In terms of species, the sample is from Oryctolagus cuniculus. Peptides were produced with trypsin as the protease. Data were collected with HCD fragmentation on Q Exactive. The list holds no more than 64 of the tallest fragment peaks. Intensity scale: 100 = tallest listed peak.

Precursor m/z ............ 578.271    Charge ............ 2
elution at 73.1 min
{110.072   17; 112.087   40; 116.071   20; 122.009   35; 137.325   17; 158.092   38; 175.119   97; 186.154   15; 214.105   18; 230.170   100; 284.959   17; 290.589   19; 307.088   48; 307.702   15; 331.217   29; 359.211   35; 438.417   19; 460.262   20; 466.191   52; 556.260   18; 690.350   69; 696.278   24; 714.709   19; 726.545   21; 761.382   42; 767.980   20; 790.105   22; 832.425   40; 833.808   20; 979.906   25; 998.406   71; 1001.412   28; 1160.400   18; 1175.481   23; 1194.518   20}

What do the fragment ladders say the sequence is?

The precursor's neutral mass is 1154.527 Da, given m/z 578.271 and charge 2+.

y ions read from the C-terminal end; the starting point is water plus a proton (19.018):
y1 175.119: +156.101 = R
y? 466.191: +291.072 = a gap of unknown composition
y? 696.278: +230.087 = possibly E + T
From the last y ion to the intact peptide (MH+): 459.26 = possibly E + T, or M + V, after taking off the terminal +229.16

Reading from the N-terminal end, the b series starts at a proton (1.007):
b1 359.211: +358.204 = E with the terminal +229.16
b2 460.262: +101.051 = T
b4 690.350: +230.088 = possibly E + T
b5 761.382: +71.032 = A
b6 832.425: +71.043 = A
Gap from the last b ion to MH+ - H2O: 305.10 = possibly C(+45.99) + R

Between the cleavages of b 832.425 and y 175.119, by the precursor mass: 149.00 = C(+45.99)

Putting the steps together: [TMT6plex]-ET[230.088 Da]AAC[Methylthio]R. This is not a full sequence.

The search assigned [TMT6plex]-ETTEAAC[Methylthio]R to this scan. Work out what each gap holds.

TE accounts for the 230.088 gap (calc. 230.090).
Calculated mass 1154.526 Da; observed 1154.527 Da.

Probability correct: 0.99
Peak identities: immonium R-NH3 (112.087), y1-NH3 (158.092), y1 (175.119), tag ion (230.170), y2-NH3 (307.088), a1 (331.217), b1 (359.211), b2 (460.262), y4 (466.191), b4 (690.350), y6 (696.278), b5 (761.382), b6 (832.425)